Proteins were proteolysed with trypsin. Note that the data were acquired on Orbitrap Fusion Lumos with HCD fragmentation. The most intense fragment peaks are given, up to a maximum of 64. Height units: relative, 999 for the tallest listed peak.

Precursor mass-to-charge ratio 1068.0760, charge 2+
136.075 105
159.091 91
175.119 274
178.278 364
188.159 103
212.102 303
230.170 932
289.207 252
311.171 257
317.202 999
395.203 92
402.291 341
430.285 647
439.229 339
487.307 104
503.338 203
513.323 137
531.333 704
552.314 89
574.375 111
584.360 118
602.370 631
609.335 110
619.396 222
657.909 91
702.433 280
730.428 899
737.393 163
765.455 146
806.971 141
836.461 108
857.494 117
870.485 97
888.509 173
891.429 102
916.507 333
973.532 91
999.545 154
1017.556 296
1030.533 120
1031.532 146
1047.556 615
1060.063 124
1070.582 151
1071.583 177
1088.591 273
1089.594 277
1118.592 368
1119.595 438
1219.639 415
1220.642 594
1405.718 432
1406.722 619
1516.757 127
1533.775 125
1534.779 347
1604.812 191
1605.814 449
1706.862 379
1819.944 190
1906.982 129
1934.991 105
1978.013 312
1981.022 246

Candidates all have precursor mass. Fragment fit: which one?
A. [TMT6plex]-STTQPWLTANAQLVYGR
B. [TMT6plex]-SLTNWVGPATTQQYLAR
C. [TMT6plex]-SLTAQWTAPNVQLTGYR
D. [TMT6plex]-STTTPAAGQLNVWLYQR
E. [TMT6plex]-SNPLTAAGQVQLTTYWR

Answer: C

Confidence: 99%
Identified fragments: 175.119 = y1 +R, 395.203 = y3 +GY, 609.335 = y5 +LT, 737.393 = y6 +Q, 836.461 = y7 +V, 1047.556 = y9 +PN, 1118.592 = y10 +A, 1219.639 = y11 +T, 1405.718 = y12 +W, 1533.775 = y13 +Q, 1604.812 = y14 +A, 317.202 = b1 +[TMT6plex]-S, 430.285 = b2 +L, 531.333 = b3 +T, 602.370 = b4 +A, 730.428 = b5 +Q, 916.507 = b6 +W, 1017.556 = b7 +T, 1088.591 = b8 +A, 1030.533 = y9-NH3, 1516.757 = y13-NH3, 513.323 = b3-H2O, 584.360 = b4-H2O, 999.545 = b7-H2O, 1070.582 = b8-H2O, 289.207 = a1, 402.291 = a2, 503.338 = a3, 574.375 = a4, 702.433 = a5, 888.509 = a6, 212.102 = int. PN, 311.171 = int. PNV, 439.229 = int. PNVQ, 552.314 = int. PNVQL, 136.075 = immonium Y, 159.091 = immonium W, 230.170 = cleaved tag, 1031.532 = y9-NH3 M+1, 1071.583 = b8-H2O M+1, 1089.594 = b8 M+1, 1119.595 = y10 M+1, 1220.642 = y11 M+1, 1406.722 = y12 M+1